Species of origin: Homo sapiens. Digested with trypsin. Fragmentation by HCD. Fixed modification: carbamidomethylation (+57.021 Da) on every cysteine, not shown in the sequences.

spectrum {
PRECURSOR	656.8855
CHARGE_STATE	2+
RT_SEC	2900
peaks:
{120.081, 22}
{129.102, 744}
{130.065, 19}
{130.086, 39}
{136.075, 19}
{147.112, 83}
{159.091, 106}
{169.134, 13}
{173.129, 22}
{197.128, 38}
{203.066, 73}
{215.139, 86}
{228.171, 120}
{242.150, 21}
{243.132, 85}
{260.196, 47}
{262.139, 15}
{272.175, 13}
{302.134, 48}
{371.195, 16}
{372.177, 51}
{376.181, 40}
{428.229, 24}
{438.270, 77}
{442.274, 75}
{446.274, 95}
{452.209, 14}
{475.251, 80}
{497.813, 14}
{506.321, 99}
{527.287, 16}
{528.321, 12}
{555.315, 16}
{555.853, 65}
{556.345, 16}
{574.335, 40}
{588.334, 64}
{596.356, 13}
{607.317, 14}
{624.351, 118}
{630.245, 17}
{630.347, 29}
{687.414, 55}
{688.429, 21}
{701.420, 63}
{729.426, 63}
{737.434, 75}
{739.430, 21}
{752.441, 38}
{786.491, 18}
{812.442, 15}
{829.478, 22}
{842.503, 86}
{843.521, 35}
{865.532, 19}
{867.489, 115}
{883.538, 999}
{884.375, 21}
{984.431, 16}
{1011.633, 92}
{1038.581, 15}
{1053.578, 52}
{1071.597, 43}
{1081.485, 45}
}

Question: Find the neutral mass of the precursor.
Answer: From (m/z − 1.00728) × 2 we get 1311.756 Da.

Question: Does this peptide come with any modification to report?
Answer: Negative.

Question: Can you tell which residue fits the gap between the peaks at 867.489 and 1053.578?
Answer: Gap of 186.089 observed, consistent with residue mass 186.079 for tryptophan (W).

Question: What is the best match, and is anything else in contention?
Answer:
1. SDVKPVIQWLK, 0.99

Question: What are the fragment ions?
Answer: 147.112 (y1 +K) | 260.196 (y2 +L) | 446.274 (y3 +W) | 574.335 (y4 +Q) | 687.414 (y5 +I) | 786.491 (y6 +V) | 883.538 (y7 +P) | 442.274 (y7²⁺) | 1011.633 (y8 +K) | 506.321 (y8²⁺) | 555.853 (y9²⁺ +V) | 203.066 (b2 +SD) | 302.134 (b3 +V) | 527.287 (b5 +KP) | 739.430 (b7 +VI) | 867.489 (b8 +Q) | 1053.578 (b9 +W) | 129.102 (y1-H2O) | 130.086 (y1-NH3) | 497.813 (y8-NH3²⁺) | 169.134 (int. PV-CO) | 197.128 (int. PV) | 228.171 (int. VK) | 242.150 (int. IQ) | 428.229 (int. IQW) | 438.270 (int. PVIQ) | 624.351 (int. PVIQW) | 737.434 (int. PVIQWL) | 159.091 (immonium W)

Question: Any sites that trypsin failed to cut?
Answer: The peptide contains none.

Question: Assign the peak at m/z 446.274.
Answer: Ion: y3. m/z: 446.274. Corresponds to the last 3 residues (WLK), charge 1+.

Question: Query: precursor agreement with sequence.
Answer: Calculated m/z 656.8848 implies an error of +1.0 ppm.

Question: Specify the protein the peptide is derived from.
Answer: Fibroblast growth factor receptor-like 1 (FGFRL1, Q8N441), residues 272 to 282.